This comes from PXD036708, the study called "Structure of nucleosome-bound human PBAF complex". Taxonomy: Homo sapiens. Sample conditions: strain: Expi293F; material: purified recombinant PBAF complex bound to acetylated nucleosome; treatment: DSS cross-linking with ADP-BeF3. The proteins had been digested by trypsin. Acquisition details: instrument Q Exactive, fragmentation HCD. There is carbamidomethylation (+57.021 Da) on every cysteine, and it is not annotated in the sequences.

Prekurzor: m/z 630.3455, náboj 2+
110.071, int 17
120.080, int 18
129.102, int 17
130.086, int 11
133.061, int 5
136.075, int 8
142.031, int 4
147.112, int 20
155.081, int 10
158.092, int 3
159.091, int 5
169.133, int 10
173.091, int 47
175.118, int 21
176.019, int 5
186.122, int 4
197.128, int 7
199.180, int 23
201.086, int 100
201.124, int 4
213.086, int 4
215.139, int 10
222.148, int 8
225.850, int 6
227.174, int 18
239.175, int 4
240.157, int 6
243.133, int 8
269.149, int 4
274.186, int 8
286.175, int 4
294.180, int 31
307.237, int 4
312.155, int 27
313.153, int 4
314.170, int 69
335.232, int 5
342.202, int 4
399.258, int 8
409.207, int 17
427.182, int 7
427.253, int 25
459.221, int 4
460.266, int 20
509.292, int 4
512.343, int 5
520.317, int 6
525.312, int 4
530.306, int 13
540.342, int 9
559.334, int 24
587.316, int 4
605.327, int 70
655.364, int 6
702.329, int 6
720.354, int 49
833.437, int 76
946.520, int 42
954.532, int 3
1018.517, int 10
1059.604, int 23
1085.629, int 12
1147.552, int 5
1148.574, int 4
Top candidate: AELLLDPVDFK, probability 99%
Elemental formula: C59H94N12O18
Monoisotopic mass: 1258.6809 Da
Mass error: -3.5 ppm
Intensity explained: 77%
Bond coverage: 8 of 10
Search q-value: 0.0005
Protein: AT-rich interactive domain-containing protein 2 (ARID2, Q68CP9)
Taxon: Homo sapiens
Measured neutral mass: 1258.676 Da
Residues the ladder does not order: A1-E2, P7-V8
Peak labels:
  120.080 imm(F)
  129.102 y1-H2O
  130.086 y1-NH3
  147.112 y1
  169.133 internal PV-CO
  173.091 a2
  197.128 internal PV
  199.180 internal LL-CO
  201.086 b2
  213.086 internal DP
  215.139 internal EL-CO
  227.174 internal LL
  243.133 internal EL
  286.175 a3
  294.180 y2
  312.155 internal DPV
  314.170 b3
  342.202 internal LLD
  399.258 a4
  409.207 y3
  427.182 internal DPVD
  427.253 b4
  459.221 internal PVDF
  512.343 a5
  530.306 y9++
  540.342 b5
  587.316 y5-H2O
  605.327 y5
  655.364 b6
  720.354 y6
  833.437 y7
  946.520 y8
  1059.604 y9